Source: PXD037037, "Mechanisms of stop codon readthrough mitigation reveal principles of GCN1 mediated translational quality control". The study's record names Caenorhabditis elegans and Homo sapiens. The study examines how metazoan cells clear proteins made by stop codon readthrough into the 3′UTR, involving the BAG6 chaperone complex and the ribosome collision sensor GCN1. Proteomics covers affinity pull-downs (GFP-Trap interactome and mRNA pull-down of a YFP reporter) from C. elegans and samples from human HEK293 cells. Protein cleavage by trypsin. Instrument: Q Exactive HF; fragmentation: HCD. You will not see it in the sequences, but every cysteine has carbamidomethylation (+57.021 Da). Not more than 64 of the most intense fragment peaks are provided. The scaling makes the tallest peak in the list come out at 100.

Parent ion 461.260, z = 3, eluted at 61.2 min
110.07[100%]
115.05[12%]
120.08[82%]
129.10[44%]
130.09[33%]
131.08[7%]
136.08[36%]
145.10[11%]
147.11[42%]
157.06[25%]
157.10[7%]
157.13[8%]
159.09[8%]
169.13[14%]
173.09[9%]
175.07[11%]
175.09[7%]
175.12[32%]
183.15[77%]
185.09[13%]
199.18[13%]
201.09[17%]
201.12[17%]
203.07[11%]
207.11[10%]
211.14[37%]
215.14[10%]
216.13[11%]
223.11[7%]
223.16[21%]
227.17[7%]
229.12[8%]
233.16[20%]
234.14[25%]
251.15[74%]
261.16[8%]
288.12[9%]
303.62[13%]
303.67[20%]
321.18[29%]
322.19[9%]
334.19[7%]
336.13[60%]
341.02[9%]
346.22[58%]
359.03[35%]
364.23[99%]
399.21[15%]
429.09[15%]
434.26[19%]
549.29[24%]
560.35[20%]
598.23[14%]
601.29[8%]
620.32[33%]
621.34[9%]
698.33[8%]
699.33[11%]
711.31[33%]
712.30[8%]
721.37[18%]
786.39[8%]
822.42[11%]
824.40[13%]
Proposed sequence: HLLPVTTADLSSK
How sure: high
Alternative assignments: none found
Modifications: none; Molecular formula: C61H104N16O20; Matched intensity: 59%; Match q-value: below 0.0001; Source protein: Solute carrier family 35 member E1 (SLC35E1, Q96K37); Protein's organism: Homo sapiens; Residues the ladder does not order: H1-L2, P4-V5
Fragment annotation:
- 110.07: imm(H)
- 129.10: y1-H2O
- 130.09: y1-NH3
- 145.10: internal TA-CO
- 147.11: y1
- 157.06: internal SS-H2O
- 173.09: internal TA
- 175.07: internal SS
- 183.15: internal LP-CO
- 199.18: internal LL-CO
- 201.12: internal VT
- 211.14: internal LP
- 216.13: y2-H2O
- 223.16: a2
- 227.17: internal LL
- 229.12: internal DL
- 234.14: y2
- 251.15: b2
- 288.12: internal TAD
- 321.18: y3
- 346.22: b3-H2O
- 364.23: b3
- 434.26: y4
- 549.29: y5
- 560.35: b5
- 620.32: y6
- 721.37: y7
- 822.42: y8